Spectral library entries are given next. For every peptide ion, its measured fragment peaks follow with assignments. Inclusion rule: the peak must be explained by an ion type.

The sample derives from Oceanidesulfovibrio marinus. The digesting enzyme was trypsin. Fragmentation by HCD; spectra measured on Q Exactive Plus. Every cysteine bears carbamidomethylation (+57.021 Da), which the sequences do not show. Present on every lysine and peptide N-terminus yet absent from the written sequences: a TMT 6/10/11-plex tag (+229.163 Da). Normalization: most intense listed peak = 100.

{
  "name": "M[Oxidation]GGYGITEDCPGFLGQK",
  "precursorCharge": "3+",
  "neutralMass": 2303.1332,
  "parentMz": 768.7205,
  "m_z": [102.055, 120.081, 133.043, 136.076, 155.081, 213.087, 230.170, 231.097, 276.065, 302.149, 315.112, 346.124, 376.275, 415.233, 487.307, 488.294, 504.334, 506.155, 544.326, 561.355, 654.312, 674.439, 711.330, 760.417, 796.422, 821.508, 824.417, 861.464, 878.530, 925.464, 975.582, 990.506, 1054.509, 1105.535, 1169.536, 1265.567, 1301.568, 1329.564],
  "ab": [4.3, 27.2, 15.8, 6.4, 25.2, 4.4, 17.5, 11.7, 4.1, 22.7, 7.4, 18.4, 37.5, 4.3, 3.5, 29.2, 16.7, 3.9, 5.0, 100.0, 9.4, 44.9, 16.4, 9.0, 6.8, 7.0, 37.3, 3.8, 9.3, 8.9, 30.2, 3.8, 5.6, 10.2, 11.1, 6.2, 3.2, 14.1],
  "annotation": ["imm. E", "imm. F", "imm. C(cam)", "imm. Y", "internal-PG", "internal-TE-H2O", "whole tag", "internal-TE", "internal-DC", "internal-PGF", "internal-CPG", "internal-TED", "y1", "internal-PGFL", "y2-NH3", "y7++", "y2", "internal-TEDC", "y3-NH3", "y3", "b4", "y4", "b5", "b6-CH4SO", "a6", "y5", "b6", "b7-CH4SO", "y6", "b7", "y7", "b8-CH4SO", "b8", "b9-CH4SO", "b9", "b10-CH4SO", "a10", "b10"]
}
ID confidence: 99%